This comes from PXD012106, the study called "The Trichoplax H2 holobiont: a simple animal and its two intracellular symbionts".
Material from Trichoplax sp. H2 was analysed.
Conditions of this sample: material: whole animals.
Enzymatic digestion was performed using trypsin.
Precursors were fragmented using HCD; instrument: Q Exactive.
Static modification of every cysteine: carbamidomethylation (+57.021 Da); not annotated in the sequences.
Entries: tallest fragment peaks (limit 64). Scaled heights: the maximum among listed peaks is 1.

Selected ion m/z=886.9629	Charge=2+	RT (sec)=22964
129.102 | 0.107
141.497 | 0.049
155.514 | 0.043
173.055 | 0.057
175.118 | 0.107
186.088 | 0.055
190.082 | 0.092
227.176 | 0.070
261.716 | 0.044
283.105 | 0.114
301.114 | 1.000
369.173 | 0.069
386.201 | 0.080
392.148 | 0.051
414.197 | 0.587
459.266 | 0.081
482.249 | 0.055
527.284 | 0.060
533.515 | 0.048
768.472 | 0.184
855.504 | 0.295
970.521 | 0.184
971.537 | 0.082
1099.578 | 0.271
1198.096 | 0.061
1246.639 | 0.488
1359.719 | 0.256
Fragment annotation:
173.055	b2
175.118	y1
186.088	int GQ
227.176	int II
283.105	b3-H2O
301.114	b3
386.201	a4
414.197	b4
459.266	y4
527.284	b5
768.472	y7
855.504	y8
970.521	y9
1099.578	y10
1246.639	y11
1359.719	y12
Ranking:
1. DGQIIFEDSPLVNAVR 99%
PTMs: none
Formula: C78H125N21O26
Monoisotopic mass: 1771.9105 Da
Bond coverage: 10 of 15
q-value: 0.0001
From protein: von Willebrand factor A domain-containing protein 8 (TRIADDRAFT_52086, B3RLQ7)
Residues: 801-816
Precursor neutral mass: 1771.911 Da
Stretches of unproven order: D1-G2, P10-V12, N13-V15